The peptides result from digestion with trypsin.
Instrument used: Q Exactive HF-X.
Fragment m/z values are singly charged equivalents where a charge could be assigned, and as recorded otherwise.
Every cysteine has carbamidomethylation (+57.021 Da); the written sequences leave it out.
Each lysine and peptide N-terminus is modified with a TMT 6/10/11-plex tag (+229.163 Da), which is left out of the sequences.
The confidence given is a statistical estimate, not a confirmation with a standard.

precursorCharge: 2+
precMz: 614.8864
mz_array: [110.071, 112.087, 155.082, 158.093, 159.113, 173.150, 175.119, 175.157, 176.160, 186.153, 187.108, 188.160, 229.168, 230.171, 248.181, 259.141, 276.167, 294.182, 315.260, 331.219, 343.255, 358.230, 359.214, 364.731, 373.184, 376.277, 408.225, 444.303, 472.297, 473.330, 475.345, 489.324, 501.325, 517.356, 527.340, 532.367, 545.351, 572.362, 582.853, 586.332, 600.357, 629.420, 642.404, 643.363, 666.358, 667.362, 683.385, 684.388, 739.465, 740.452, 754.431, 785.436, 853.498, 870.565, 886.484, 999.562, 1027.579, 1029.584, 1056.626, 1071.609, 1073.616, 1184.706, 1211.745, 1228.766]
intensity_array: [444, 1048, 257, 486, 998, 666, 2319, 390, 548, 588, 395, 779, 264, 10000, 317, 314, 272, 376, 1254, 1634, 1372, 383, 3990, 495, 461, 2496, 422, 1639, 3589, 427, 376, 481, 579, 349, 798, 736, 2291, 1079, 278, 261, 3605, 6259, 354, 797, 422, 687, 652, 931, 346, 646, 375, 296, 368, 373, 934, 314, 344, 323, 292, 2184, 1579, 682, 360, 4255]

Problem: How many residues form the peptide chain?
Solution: 7 residues long.

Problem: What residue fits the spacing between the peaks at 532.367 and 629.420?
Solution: The observed gap, 97.053, agrees with the residue mass of proline (P), 97.053.

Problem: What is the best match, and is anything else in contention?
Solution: ELQPGVK (confidence 99%)

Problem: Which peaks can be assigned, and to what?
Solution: 230.171 whole tag; 331.219 a1; 359.214 b1; 376.277 y1; 444.303 a2; 472.297 b2; 475.345 y2; 532.367 y3; 572.362 a3; 600.357 b3; 629.420 y4; 740.452 y5-NH3; 754.431 b5; 853.498 b6; 870.565 y6; 1228.766 precursor

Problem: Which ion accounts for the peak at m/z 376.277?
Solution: The ion y1 accounts for m/z 376.277: the last residue (K), charge 1+.

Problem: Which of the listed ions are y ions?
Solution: y1, y2, y3, y4 and y6.

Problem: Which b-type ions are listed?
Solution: b1, b2, b3, b5 and b6.